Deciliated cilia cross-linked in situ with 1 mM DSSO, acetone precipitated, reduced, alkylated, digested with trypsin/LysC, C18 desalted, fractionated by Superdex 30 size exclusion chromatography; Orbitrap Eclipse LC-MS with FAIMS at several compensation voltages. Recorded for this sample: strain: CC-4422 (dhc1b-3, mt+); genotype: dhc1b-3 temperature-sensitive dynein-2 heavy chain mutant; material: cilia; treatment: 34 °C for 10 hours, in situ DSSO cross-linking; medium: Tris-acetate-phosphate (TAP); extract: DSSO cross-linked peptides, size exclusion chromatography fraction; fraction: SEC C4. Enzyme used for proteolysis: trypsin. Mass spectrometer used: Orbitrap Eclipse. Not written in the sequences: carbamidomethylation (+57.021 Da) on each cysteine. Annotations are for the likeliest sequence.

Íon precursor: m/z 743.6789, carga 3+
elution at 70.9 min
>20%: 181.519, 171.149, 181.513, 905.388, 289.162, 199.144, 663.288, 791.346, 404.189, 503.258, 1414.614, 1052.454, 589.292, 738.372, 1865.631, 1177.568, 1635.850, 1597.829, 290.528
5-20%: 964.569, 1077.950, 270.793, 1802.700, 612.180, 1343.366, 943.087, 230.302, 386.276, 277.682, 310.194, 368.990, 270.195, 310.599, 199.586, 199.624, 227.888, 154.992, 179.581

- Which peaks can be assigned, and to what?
  y(2) at 289.16, y(3) at 404.19, y(4) at 503.26, y(5) at 663.29, y(6) at 791.35, y(7) at 905.39, y(8) at 1052.45, y(11) at 1414.61, b(2) at 199.14, b(11) at 1177.57, a(2) at 171.15

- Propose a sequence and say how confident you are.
  VVSSAEELTNFFNQCVDNR (99%)